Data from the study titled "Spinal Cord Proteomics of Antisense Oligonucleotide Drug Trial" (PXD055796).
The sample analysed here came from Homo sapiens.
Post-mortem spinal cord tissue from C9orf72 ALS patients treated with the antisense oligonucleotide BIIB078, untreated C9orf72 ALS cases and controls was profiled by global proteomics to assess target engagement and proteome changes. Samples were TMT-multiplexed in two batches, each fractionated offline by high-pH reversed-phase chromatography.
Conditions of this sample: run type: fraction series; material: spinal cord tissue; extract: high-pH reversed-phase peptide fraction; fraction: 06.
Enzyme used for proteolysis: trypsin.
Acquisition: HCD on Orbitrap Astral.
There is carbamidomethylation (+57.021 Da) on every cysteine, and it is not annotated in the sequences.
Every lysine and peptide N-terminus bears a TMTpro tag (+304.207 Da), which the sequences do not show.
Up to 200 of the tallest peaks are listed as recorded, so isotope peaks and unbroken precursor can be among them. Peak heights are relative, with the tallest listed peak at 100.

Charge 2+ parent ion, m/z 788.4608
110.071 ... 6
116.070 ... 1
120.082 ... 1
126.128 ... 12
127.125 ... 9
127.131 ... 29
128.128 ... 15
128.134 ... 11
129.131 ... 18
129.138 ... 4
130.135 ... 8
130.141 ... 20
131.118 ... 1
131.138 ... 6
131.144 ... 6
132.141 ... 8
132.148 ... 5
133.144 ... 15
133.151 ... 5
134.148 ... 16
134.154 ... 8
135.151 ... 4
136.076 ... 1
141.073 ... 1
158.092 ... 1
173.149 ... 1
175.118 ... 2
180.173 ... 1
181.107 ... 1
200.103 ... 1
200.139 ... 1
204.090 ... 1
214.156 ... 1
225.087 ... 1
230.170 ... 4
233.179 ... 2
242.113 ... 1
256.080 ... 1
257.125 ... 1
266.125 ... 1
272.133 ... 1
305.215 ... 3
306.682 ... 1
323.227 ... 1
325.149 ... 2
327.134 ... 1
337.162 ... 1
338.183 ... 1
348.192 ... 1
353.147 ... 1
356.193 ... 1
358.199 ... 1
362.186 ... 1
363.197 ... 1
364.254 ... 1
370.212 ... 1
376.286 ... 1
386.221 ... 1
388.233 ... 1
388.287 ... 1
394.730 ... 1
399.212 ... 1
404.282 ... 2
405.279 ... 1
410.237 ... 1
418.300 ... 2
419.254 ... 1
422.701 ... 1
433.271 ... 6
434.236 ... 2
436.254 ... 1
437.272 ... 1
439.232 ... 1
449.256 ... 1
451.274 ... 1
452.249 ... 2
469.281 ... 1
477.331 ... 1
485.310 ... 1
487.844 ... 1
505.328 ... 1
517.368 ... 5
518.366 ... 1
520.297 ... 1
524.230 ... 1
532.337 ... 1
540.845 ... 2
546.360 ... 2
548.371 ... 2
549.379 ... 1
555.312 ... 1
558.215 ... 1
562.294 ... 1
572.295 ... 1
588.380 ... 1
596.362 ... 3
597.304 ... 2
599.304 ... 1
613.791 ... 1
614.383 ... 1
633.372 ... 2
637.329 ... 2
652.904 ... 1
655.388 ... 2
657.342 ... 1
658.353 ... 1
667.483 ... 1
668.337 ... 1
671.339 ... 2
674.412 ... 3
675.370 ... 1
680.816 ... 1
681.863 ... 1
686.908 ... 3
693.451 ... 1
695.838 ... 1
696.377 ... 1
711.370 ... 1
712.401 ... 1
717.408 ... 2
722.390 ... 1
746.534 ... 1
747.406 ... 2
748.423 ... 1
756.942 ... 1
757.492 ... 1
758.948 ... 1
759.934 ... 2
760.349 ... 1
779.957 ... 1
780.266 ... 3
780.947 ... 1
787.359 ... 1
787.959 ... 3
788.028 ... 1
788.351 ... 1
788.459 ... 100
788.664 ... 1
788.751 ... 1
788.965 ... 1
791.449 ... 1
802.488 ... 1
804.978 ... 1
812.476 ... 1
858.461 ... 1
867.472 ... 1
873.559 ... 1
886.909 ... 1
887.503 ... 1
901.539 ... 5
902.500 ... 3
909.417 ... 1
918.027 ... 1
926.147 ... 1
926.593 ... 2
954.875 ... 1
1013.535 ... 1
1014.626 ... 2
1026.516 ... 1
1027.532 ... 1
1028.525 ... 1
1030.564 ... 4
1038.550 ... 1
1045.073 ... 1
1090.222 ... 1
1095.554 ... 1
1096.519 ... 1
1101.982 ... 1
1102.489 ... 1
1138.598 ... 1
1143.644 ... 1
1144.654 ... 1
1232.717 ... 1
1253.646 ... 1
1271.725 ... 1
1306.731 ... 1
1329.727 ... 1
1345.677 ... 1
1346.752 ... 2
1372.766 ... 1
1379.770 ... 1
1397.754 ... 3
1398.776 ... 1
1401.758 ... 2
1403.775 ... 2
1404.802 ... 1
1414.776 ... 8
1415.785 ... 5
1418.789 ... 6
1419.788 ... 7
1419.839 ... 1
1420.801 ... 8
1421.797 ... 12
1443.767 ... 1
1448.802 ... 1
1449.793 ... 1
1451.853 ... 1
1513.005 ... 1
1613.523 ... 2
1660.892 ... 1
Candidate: QLQNIIQATSR
Confidence: 99%
PTMs: only the fixed ones
Intensity explained: 62%
Backbone bonds with an ion: 9 of 10
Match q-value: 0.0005
Annotated peaks:
- tag reporter, 126.128
- tag reporter, 127.125
- tag reporter, 127.131
- tag reporter, 128.128
- tag reporter, 128.134
- tag reporter, 129.131
- tag reporter, 129.138
- tag reporter, 130.135
- tag reporter, 130.141
- tag reporter, 131.138
- tag reporter, 131.144
- tag reporter, 132.141
- tag reporter, 132.148
- tag reporter, 133.144
- tag reporter, 133.151
- tag reporter, 134.148
- tag reporter, 134.154
- tag reporter, 135.151
- y(1)-NH3, 158.092
- y(1), 175.118
- whole tag, 305.215
- y(3), 363.197
- y(7)-NH3++, 386.221
- y(7)++, 394.730
- a(1), 405.279
- b(1), 433.271
- y(4), 434.236
- b(2), 546.360
- y(5), 562.294
- b(3), 674.412
- y(6), 675.370
- precursor-NH3++, 779.957
- precursor++, 788.459
- precursor++ isotope, 788.965
- b(5), 901.539
- y(8), 902.500
- y(9)-NH3, 1013.535
- b(6), 1014.626
- y(9), 1030.564
- y(10), 1143.644
- y(10) isotope, 1144.654